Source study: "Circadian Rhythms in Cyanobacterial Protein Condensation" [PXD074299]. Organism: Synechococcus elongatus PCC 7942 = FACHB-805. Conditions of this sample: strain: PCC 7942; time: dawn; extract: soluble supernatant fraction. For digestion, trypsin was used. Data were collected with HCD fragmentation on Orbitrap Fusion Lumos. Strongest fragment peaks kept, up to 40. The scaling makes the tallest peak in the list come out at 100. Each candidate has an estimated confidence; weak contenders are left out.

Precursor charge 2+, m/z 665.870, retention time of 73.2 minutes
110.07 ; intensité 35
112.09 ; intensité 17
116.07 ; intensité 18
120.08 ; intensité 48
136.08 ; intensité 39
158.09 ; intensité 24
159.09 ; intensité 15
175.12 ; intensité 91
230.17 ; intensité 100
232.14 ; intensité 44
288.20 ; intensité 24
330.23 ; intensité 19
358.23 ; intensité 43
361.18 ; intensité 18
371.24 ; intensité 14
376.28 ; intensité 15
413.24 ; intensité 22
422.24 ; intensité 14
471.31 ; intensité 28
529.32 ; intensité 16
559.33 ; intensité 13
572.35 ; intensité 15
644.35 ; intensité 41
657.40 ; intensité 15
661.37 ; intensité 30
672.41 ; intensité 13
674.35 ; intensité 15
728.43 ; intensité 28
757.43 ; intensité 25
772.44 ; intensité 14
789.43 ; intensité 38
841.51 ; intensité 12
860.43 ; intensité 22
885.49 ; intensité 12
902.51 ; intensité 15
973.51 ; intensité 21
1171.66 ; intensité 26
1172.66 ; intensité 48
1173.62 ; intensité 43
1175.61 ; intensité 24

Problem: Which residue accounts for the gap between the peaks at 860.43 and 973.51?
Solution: The gap comes to 113.08. The residue that fits is leucine or isoleucine (L/I), residue mass 113.08.

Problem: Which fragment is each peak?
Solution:
imm. R-NH3 112.09
y1-NH3 158.09
imm. W 159.09
y1 175.12
tag ion 230.17
y2 232.14
a1 330.23
b1 358.23
y3 361.18
b2 471.31
b3 657.40
y6 674.35
b4 728.43
b5 841.51
y7 860.43
y8 973.51

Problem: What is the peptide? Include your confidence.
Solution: [TMT6plex]-QLWAIEEGR (0.99)

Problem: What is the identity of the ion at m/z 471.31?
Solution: Assignment for m/z 471.31: b2, i.e. the first 2 residues (QL), charge 1+.